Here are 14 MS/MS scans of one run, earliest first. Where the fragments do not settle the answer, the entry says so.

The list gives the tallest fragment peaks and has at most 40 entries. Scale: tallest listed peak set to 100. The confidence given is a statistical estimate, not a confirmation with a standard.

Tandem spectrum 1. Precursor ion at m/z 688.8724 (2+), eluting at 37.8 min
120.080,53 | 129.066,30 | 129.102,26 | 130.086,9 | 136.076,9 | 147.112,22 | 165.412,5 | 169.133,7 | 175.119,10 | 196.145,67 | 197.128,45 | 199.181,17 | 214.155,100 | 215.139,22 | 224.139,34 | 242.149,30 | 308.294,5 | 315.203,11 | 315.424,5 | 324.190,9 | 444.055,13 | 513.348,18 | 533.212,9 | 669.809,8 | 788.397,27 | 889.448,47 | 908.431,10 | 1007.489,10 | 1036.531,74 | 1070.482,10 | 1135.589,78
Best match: QIVFTC[Carbamidomethyl]DRPIK
Match probability: 0.99
Monoisotopic mass: 1375.7282 Da
Ions assigned:
147.112,y1 +K
513.348,y4 +RPI
788.397,y6 +C[Carbamidomethyl]D
889.448,y7 +T
1036.531,y8 +F
1135.589,y9 +V
242.149,b2 +QI
129.102,y1-H2O
130.086,y1-NH3
224.139,b2-H2O
324.190,b3-NH3
214.155,a2
533.212,internal-TC[Carbamidomethyl]DR
120.080,immonium F

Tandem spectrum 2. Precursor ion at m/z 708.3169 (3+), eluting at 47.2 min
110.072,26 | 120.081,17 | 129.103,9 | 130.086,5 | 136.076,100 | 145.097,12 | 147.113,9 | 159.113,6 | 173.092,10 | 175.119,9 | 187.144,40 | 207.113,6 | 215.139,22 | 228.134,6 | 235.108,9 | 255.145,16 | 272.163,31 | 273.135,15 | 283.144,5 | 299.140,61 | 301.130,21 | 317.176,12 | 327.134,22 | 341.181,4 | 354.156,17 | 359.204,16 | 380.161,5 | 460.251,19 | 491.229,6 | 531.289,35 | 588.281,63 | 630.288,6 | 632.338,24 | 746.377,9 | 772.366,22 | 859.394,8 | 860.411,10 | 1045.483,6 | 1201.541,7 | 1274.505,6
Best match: YYFSVTASDDNNNTATSPR
Match probability: 0.90
Monoisotopic mass: 2121.9239 Da
Ions assigned:
175.119,y1 +R
359.204,y3 +SP
460.251,y4 +T
531.289,y5 +A
632.338,y6 +T
746.377,y7 +N
327.134,b2 +YY
255.145,y2-NH3
299.140,a2
145.097,internal-TA-CO
173.092,internal-TA
207.113,internal-FS-CO
235.108,internal-FS
120.081,immonium F
136.076,immonium Y

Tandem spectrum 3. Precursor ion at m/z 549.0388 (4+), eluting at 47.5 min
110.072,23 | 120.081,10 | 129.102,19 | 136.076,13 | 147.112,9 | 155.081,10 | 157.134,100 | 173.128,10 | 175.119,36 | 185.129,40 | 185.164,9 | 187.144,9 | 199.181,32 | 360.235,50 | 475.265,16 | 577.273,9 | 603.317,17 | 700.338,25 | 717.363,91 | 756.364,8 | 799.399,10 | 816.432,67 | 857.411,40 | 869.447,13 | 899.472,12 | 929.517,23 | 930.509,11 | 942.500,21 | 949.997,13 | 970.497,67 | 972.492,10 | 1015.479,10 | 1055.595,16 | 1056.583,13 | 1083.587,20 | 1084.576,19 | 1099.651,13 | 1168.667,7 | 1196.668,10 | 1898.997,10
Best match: LIGDGPIYIVHTSAHESVER
Match probability: 0.60
Other candidates: something else, 0.40
Ions assigned:
175.119,y1 +R
756.364,y6
1015.479,y9 +TSA
869.447,y15²⁺
199.181,a2
110.072,immonium H
136.076,immonium Y
Likely also present: ALITEGLRGDGAILVNQDGKR [z=4] - b2 185.129, y3 360.235, y4 475.265, y5 603.317, y6 717.363, y7 816.432, y8 929.517, b11 1083.587, y18 1898.997

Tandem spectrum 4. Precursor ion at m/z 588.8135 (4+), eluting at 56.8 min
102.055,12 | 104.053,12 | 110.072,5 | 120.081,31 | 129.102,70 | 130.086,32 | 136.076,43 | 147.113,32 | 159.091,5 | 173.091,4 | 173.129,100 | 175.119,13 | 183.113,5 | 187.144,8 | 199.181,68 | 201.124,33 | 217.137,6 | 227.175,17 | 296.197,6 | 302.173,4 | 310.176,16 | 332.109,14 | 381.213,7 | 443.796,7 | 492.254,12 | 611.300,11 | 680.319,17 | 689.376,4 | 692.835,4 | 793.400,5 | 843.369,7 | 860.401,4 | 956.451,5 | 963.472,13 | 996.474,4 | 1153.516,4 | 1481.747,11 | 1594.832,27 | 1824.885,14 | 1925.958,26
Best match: LLSLTDDIKEREQSLTEAYK
Match probability: 0.90
Monoisotopic mass: 2351.2220 Da
Ions assigned:
147.113,y1 +K
310.176,y2 +Y
381.213,y3 +A
611.300,y5 +TE
1481.747,y12
1594.832,y13 +I
1824.885,y15 +DD
1925.958,y16 +T
963.472,y16²⁺
227.175,b2 +LL
129.102,y1-H2O
130.086,y1-NH3
492.254,y4-H2O
793.400,y7-H2O
296.197,b3-H2O
199.181,a2
173.129,internal-LS-CO
183.113,internal-LS-H2O
201.124,internal-LS
302.173,internal-SLT
332.109,internal-TDD
102.055,immonium E
136.076,immonium Y

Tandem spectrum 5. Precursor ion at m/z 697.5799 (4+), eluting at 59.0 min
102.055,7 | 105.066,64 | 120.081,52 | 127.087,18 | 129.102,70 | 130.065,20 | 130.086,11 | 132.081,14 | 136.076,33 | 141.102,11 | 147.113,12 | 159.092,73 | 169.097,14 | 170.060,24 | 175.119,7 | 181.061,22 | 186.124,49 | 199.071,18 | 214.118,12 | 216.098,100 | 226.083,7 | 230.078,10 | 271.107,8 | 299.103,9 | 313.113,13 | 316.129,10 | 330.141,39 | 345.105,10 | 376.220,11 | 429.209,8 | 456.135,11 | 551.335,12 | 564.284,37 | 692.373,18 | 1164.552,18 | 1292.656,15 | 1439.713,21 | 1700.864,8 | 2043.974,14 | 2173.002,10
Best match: SQNVWENDDFIFKDDEIKGMTQK
Match probability: 0.99
Monoisotopic mass: 2786.2858 Da
Ions assigned:
147.113,y1 +K
376.220,y3 +TQ
564.284,y5 +GM
692.373,y6 +K
1164.552,y10
1292.656,y11 +K
1439.713,y12 +F
2043.974,y17
2173.002,y18 +E
216.098,b2 +SQ
330.141,b3 +N
429.209,b4 +V
129.102,y1-H2O
130.086,y1-NH3
199.071,b2-NH3
313.113,b3-NH3
186.124,internal-KG
214.118,internal-NV
230.078,internal-ND
316.129,internal-WE
345.105,internal-NDD
102.055,immonium E
120.081,immonium F
159.092,immonium W

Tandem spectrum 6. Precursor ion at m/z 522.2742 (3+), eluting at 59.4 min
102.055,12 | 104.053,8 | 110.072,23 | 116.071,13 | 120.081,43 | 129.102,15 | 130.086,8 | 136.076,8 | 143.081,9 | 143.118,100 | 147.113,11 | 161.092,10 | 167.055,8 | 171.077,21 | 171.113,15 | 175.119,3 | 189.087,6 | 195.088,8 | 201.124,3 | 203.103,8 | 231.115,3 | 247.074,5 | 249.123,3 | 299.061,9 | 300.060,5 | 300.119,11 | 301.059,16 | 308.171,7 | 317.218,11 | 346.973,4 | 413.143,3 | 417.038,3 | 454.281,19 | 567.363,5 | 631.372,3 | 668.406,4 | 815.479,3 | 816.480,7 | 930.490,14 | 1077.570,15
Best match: GISTEFDFTLHGLK
Match probability: 0.99
Monoisotopic mass: 1563.7933 Da
Ions assigned:
147.113,y1 +K
317.218,y3 +GL
454.281,y4 +H
567.363,y5 +L
668.406,y6 +T
815.479,y7 +F
1077.570,y9 +FD
171.113,b2 +GI
129.102,y1-H2O
130.086,y1-NH3
143.118,a2
161.092,internal-ST-CO
171.077,internal-ST-H2O
189.087,internal-ST
195.088,internal-HG
201.124,internal-IS
231.115,internal-FT-H2O
249.123,internal-FT
308.171,internal-LHG
102.055,immonium E
110.072,immonium H
120.081,immonium F

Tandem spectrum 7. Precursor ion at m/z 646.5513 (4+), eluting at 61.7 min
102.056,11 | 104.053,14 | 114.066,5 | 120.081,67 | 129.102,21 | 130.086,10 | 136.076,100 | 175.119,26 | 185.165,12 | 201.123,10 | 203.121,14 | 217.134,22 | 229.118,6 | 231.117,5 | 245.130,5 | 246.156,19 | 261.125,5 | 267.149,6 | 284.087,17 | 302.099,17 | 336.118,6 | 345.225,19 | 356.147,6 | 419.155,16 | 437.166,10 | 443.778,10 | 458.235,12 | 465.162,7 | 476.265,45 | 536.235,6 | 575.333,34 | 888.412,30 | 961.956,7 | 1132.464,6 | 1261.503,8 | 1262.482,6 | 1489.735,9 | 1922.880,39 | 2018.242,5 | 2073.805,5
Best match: EGDYVPFGNDNDRTDELAVMVAR
Match probability: 0.90
Monoisotopic mass: 2582.1707 Da
Ions assigned:
175.119,y1 +R
246.156,y2 +A
345.225,y3 +V
476.265,y4 +M
575.333,y5 +V
1489.735,y13
888.412,y16²⁺ +GND
961.956,y17²⁺ +F
302.099,b3 +EGD
465.162,b4 +Y
284.087,b3-H2O
102.056,a1
437.166,a4
203.121,internal-VM-CO
217.134,internal-PF-CO
231.117,internal-VM
245.130,internal-PF
336.118,internal-GDY
104.053,immonium M
120.081,immonium F
136.076,immonium Y

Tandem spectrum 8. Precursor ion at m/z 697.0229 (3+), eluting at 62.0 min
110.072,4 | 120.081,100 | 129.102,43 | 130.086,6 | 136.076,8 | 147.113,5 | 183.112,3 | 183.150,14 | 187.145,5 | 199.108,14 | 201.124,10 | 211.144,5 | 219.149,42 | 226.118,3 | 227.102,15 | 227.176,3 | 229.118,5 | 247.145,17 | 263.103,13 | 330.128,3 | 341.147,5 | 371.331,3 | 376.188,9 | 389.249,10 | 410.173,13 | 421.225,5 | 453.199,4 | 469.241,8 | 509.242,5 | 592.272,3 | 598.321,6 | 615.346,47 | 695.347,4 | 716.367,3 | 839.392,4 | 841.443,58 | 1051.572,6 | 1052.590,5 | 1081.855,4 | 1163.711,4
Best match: VFFDIVDDSPIPEPENKK
Match probability: 0.90
Monoisotopic mass: 2088.0415 Da
Ions assigned:
147.113,y1 +K
389.249,y3 +NK
615.346,y5 +PE
841.443,y7 +PE
421.225,y7²⁺
1051.572,y9 +PI
247.145,b2 +VF
509.242,b4 +FD
129.102,y1-H2O
130.086,y1-NH3
598.321,y5-NH3
219.149,a2
183.150,internal-PI-CO
199.108,internal-PE-CO
201.124,internal-DI-CO
211.144,internal-PI
227.102,internal-PE
229.118,internal-DI
263.103,internal-FD
330.128,internal-VDD
341.147,internal-PEN
376.188,internal-FDI
410.173,internal-FFD
453.199,internal-PEPE
469.241,internal-PENK
120.081,immonium F

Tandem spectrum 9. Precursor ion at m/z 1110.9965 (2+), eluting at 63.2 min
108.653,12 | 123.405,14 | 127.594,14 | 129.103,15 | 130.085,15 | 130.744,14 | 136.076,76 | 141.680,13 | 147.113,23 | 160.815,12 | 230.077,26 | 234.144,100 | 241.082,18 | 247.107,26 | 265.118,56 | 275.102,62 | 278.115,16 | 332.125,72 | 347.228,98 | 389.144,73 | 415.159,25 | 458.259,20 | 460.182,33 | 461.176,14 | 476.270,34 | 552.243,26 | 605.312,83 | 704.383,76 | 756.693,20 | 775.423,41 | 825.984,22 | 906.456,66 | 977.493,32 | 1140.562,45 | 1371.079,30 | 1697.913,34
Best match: EYGGAGGDNLM[Oxidation]YAMAVEELSK
Match probability: 0.99
Monoisotopic mass: 2219.9715 Da
Ions assigned:
147.113,y1 +K
234.144,y2 +S
347.228,y3 +L
476.270,y4 +E
605.312,y5 +E
704.383,y6 +V
775.423,y7 +A
906.456,y8 +M
977.493,y9 +A
1140.562,y10 +Y
129.103,y1-H2O
130.085,y1-NH3
458.259,y4-H2O
275.102,b2-H2O
332.125,b3-H2O
389.144,b4-H2O
460.182,b5-H2O
265.118,a2
230.077,internal-DN
278.115,internal-YGG
136.076,immonium Y

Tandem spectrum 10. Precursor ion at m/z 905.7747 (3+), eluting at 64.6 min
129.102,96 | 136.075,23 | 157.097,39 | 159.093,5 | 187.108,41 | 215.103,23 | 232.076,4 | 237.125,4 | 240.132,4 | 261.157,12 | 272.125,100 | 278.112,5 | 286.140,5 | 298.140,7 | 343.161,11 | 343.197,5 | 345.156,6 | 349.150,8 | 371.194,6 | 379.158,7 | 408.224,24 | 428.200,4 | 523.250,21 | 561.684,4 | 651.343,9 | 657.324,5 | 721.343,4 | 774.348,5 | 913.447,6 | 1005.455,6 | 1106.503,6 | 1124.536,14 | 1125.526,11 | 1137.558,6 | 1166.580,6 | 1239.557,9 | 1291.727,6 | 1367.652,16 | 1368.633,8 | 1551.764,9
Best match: GVDVATYNALC[Carbamidomethyl]AIKDGTWEKDFGGK
Match probability: 0.99
Monoisotopic mass: 2714.3010 Da
Ions assigned:
261.157,y3 +GGK
408.224,y4 +F
523.250,y5 +D
651.343,y6 +K
1124.536,y10
1239.557,y11 +D
1367.652,y12 +K
1551.764,y14 +AI
1137.558,y20²⁺
157.097,b2 +GV
272.125,b3 +D
371.194,b4 +V
187.108,y2-NH3
129.102,a2
343.197,a4
215.103,internal-VD
232.076,internal-C[Carbamidomethyl]A
278.112,internal-YN
286.140,internal-DVA
345.156,internal-ALC[Carbamidomethyl]
349.150,internal-YNA
379.158,internal-TYN
136.075,immonium Y
159.093,immonium W

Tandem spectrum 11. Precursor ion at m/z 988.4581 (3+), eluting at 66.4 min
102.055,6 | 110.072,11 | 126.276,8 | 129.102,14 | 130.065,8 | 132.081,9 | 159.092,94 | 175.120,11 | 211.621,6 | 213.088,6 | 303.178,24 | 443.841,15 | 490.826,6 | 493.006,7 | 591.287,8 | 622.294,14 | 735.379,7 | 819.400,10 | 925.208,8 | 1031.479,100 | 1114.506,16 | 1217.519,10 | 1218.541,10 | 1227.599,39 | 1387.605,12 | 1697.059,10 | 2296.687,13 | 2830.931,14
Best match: GAEGAHVLYTDIWVSM[Oxidation]GEPDEVWTER
Match probability: 0.90
Monoisotopic mass: 2962.3443 Da
Ions assigned:
175.120,y1 +R
591.287,y4 +WTE
819.400,y6 +EV
1031.479,y8 +PD
622.294,b7
735.379,b8 +L
1114.506,b11 +YTD
1227.599,b12 +I
1387.605,y12-CH4SO
213.088,internal-PD
102.055,immonium E
110.072,immonium H
159.092,immonium W

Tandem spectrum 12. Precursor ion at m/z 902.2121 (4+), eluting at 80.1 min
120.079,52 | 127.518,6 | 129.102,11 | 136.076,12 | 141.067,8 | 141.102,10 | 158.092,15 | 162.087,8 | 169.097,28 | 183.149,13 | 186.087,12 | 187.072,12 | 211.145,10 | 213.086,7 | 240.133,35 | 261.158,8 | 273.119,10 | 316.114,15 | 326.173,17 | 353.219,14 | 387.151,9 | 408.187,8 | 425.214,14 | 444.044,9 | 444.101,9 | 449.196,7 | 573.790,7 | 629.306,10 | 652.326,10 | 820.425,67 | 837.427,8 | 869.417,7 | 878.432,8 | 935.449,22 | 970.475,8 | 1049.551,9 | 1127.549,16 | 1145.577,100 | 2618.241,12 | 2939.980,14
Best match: NAPAAIGPYSQGISANGFIFVSGQLPIDPATGEFAK
Match probability: 0.60
Other candidates: something else, 0.40
Ions assigned:
652.326,y6
820.425,y8 +PA
935.449,y9 +D
1145.577,y11 +PI
186.087,b2 +NA
425.214,b5 +PAA
1127.549,b12
129.102,y1-H2O
408.187,b5-NH3
837.427,b9-H2O
158.092,a2
141.102,internal-AP-CO
169.097,internal-AP
183.149,internal-LP-CO
187.072,internal-GE
211.145,internal-LP
213.086,internal-DP
240.133,internal-APA
261.158,internal-FI
273.119,internal-SQG
326.173,internal-PID
353.219,internal-PAAI
120.079,immonium F
136.076,immonium Y

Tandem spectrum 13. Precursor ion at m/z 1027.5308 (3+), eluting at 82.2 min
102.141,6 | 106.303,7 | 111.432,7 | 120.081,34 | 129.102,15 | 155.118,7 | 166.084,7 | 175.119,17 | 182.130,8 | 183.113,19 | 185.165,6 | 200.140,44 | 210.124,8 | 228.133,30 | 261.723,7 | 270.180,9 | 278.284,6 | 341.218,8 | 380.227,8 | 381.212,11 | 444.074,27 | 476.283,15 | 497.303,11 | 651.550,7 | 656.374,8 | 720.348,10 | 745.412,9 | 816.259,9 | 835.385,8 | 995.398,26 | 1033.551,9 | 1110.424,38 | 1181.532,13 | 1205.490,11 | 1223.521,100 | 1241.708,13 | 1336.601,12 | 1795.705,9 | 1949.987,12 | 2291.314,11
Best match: QVLGVLFGKDALLENFILDC[Carbamidomethyl]DEDTVTR
Match probability: 0.90
Monoisotopic mass: 3079.5536 Da
Ions assigned:
175.119,y1 +R
476.283,y4 +TVT
720.348,y6 +ED
835.385,y7 +D
995.398,y8 +C[Carbamidomethyl]
1110.424,y9 +D
1223.521,y10 +L
1336.601,y11 +I
228.133,b2 +QV
341.218,b3 +L
497.303,b5 +GV
1241.708,b12
1205.490,y10-H2O
210.124,b2-H2O
380.227,b4-H2O
381.212,b4-NH3
200.140,a2
270.180,internal-VLG
120.081,immonium F

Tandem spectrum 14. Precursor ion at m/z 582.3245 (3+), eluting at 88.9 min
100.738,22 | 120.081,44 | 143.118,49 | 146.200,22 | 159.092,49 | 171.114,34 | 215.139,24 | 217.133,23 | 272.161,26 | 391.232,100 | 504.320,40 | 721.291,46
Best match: AVTLAELEDIWLPFK
Match probability: 0.90
Monoisotopic mass: 1743.9447 Da
Ions assigned:
391.232,y3 +PFK
504.320,y4 +L
171.114,b2 +AV
272.161,b3 +T
143.118,a2
215.139,internal-TL
120.081,immonium F
159.092,immonium W

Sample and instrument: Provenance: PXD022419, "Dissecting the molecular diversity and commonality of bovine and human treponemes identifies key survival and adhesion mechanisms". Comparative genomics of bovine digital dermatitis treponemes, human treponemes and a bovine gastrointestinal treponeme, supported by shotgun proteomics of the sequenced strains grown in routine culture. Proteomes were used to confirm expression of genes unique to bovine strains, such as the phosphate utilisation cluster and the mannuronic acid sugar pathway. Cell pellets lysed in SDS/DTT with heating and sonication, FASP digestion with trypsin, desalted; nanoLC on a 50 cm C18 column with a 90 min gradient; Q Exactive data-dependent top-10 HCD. Conditions of this sample: material: cell pellet. The peptides result from digestion with trypsin. Tandem mass spectra were obtained on Q Exactive.